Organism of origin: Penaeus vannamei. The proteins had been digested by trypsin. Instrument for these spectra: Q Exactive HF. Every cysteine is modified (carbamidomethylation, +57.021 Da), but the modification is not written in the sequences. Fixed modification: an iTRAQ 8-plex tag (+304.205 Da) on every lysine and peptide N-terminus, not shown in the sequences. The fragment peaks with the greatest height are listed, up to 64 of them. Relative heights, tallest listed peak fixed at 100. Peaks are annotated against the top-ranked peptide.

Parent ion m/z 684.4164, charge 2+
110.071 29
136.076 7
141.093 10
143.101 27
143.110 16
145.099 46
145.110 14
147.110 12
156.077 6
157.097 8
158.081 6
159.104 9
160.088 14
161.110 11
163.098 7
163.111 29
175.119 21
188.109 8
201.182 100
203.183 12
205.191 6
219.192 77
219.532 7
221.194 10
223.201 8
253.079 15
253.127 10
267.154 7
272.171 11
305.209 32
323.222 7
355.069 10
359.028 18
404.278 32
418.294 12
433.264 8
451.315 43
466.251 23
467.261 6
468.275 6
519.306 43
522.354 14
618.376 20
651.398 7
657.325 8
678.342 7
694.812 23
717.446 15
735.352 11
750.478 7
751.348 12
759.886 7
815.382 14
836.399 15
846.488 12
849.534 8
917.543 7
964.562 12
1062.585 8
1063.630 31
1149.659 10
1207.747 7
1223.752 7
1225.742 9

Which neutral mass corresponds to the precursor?
1366.818 Da. Working: subtract the proton mass 1.00728 from the m/z, then multiply by 2.

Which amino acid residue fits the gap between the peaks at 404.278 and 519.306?
The gap is 115.028, which matches aspartate (D), residue mass 115.027.

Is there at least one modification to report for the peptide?
No, nothing to report.

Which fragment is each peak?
{"451.32": "y1", "522.35": "y2", "651.40": "y3", "750.48": "y4", "849.53": "y5", "964.56": "y6", "404.28": "b1", "519.31": "b2", "618.38": "b3", "717.45": "b4", "846.49": "b5"}

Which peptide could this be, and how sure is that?
VDVVEAK (0.99)